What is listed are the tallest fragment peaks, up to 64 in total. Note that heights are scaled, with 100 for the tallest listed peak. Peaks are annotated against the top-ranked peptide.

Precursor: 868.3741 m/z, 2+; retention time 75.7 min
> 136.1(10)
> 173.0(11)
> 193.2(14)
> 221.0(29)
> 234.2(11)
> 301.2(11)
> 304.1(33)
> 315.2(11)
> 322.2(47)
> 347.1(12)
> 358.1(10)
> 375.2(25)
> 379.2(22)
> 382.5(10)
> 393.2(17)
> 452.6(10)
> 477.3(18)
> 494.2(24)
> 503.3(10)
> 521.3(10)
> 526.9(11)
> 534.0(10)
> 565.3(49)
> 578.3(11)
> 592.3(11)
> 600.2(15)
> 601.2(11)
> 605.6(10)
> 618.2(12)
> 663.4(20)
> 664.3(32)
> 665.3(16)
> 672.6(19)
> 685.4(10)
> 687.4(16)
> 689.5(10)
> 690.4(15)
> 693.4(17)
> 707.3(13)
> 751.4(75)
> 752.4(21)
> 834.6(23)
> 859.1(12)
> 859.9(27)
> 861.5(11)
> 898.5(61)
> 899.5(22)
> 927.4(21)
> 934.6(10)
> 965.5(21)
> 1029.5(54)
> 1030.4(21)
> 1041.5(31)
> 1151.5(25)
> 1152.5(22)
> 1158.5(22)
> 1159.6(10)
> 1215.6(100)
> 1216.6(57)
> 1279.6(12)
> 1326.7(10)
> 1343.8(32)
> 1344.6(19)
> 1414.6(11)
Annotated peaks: {"136.1": "imm Y", "193.2": "a2", "221.0": "b2", "304.1": "b3-H2O", "322.2": "b3", "375.2": "b4-H2O", "379.2": "y3", "393.2": "b4", "477.3": "y4-NH3", "494.2": "y4", "503.3": "b5-H2O", "521.3": "b5", "565.3": "y5", "578.3": "b6", "664.3": "y6", "665.3": "y6 iso1", "672.6": "y12^2+", "690.4": "b7-NH3", "707.3": "b7", "751.4": "y7", "752.4": "y7 iso1", "898.5": "y8", "899.5": "y8 iso1", "1029.5": "y9", "1030.4": "y9 iso1", "1158.5": "y10", "1159.6": "y10 iso1", "1215.6": "y11", "1216.6": "y11 iso1", "1343.8": "y12", "1344.6": "y12 iso1", "1414.6": "y13"}
Peptide candidates:
1. GYTAQGEMFSVADM(ox)GR, 0.99
Chemical formula: C72H110N20O26S2
Monoisotopic mass: 1734.7342 Da
Protein: Actin maturation protease (ACTMAP, Q5BKX5)
Location: 163-178
Taxon: Homo sapiens
Measured neutral mass: 1734.734 Da
Order not shown by the fragments: G1-Y2, M14-R16

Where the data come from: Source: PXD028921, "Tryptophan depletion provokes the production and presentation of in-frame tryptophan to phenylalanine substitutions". Sample: Homo sapiens. The sample: material: cells; treatment: interferon-gamma; extract: anti-V5 immunoprecipitation, in-gel tryptic digest; method: nanoLC-MS/MS, Orbitrap Fusion. The protease here was trypsin. Acquired with HCD fragmentation. Fragment masses are of low resolution, good to about 0.5 m/z.